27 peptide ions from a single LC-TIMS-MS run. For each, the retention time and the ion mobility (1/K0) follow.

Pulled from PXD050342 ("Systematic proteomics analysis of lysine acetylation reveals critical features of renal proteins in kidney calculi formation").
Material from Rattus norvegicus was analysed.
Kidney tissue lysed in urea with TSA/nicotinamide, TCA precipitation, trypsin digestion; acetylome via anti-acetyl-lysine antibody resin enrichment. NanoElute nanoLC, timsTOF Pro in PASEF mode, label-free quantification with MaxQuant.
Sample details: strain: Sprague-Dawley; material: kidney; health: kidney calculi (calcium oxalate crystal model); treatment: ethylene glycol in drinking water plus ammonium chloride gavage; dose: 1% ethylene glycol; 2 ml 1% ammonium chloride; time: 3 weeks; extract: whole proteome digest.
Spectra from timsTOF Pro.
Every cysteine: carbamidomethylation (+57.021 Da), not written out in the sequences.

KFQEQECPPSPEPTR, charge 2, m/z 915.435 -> 1/K0 1.136, RT 15.5 min
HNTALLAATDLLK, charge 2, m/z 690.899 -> 1/K0 1.039, RT 58.0 min
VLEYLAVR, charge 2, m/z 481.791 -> 1/K0 0.861, RT 46.2 min
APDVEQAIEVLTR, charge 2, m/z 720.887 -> 1/K0 1.011, RT 77.4 min
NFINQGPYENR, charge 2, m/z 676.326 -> 1/K0 0.973, RT 30.1 min
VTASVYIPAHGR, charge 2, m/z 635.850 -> 1/K0 1.017, RT 25.3 min
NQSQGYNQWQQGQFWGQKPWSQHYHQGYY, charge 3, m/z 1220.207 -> 1/K0 1.174, RT 56.4 min
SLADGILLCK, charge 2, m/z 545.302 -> 1/K0 0.894, RT 54.3 min
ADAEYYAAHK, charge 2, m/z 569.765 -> 1/K0 0.934, RT 9.3 min
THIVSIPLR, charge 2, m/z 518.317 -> 1/K0 0.903, RT 35.5 min
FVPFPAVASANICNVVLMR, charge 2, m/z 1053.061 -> 1/K0 1.281, RT 81.2 min
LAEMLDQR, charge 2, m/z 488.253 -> 1/K0 0.844, RT 25.2 min
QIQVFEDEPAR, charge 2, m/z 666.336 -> 1/K0 0.966, RT 36.9 min
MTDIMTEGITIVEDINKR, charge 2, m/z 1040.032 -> 1/K0 1.333, RT 80.0 min
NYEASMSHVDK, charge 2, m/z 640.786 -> 1/K0 0.961, RT 11.0 min
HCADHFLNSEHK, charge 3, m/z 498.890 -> 1/K0 0.838, RT 8.0 min
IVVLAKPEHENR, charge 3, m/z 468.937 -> 1/K0 0.826, RT 13.2 min
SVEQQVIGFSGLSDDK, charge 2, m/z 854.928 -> 1/K0 1.098, RT 58.4 min
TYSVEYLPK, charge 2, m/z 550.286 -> 1/K0 0.890, RT 38.8 min
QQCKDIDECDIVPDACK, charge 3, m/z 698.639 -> 1/K0 0.915, RT 29.0 min
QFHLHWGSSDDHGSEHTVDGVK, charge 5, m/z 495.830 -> 1/K0 0.886, RT 27.1 min
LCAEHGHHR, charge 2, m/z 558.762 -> 1/K0 0.885, RT 3.9 min
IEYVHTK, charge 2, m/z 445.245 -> 1/K0 0.829, RT 9.3 min
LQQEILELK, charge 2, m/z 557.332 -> 1/K0 0.930, RT 44.0 min
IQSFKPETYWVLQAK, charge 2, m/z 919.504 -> 1/K0 1.181, RT 60.9 min
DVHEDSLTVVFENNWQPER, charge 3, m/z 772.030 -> 1/K0 0.919, RT 70.7 min
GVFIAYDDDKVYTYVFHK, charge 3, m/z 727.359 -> 1/K0 0.979, RT 66.5 min